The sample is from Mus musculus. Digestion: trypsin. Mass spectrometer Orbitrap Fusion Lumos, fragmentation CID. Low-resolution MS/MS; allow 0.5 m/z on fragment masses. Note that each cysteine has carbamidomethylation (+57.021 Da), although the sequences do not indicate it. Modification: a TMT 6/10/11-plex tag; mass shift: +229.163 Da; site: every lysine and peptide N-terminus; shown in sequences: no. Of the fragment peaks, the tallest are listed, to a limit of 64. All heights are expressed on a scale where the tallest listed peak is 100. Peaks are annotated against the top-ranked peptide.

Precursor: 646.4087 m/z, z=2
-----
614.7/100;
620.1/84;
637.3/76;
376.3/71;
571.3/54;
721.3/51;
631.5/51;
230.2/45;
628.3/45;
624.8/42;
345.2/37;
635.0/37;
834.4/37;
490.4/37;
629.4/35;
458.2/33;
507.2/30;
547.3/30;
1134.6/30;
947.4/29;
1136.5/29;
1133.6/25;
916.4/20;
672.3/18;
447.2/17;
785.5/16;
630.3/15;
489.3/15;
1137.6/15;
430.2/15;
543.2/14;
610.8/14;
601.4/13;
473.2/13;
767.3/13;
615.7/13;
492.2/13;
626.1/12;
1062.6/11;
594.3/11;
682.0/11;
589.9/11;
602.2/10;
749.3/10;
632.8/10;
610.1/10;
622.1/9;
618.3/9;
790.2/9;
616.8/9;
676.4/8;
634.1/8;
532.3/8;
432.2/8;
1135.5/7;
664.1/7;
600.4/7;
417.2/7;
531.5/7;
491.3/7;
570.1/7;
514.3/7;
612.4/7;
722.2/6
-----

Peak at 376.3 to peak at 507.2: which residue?
Gap of 130.9 observed, consistent with residue mass 131.0 for methionine (M).

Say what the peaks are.
345.2 → b1
376.3 → y1
430.2 → a2
458.2 → b2
489.3 → y2-H2O
507.2 → y2
543.2 → a3
571.3 → b3
620.1 → y3
637.3 → precursor-H2O++
672.3 → b4
721.3 → y4
722.2 → y4 M+1
785.5 → b5
834.4 → y5
916.4 → b6
947.4 → y6

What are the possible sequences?
DLLTLMK (0.99)

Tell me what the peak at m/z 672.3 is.
Peak m/z 672.3 -> b4: the first 4 residues (DLLT), charge 1+.

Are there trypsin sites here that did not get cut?
Missed cleavages: none.

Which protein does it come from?
Patatin-like phospholipase domain-containing protein 7 (Pnpla7, A2AJ88), residues 480 to 486.

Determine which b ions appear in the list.
b1, b2, b3, b4, b5 and b6.